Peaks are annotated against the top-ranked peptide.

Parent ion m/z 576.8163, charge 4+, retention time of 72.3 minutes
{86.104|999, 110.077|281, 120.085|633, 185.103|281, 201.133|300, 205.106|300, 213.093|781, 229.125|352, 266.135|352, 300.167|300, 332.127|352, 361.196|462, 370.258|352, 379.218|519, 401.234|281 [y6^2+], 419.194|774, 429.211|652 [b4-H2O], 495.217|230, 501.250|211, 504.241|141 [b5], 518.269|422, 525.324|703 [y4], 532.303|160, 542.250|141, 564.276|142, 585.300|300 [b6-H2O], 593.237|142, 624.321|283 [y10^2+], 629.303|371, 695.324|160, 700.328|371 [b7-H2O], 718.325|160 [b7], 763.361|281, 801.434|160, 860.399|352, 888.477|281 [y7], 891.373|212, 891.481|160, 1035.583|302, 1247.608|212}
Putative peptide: EGLFGVDILIPDFSYLHQIK
Match confidence: probable, 90%
Chemical formula: C110H166N24O30
Error: +6.9 ppm
Explained intensity: 23%
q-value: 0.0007
Protein's organism: Helicobacter pylori

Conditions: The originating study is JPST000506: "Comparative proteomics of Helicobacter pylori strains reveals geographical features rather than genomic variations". Protease for the digest: trypsin.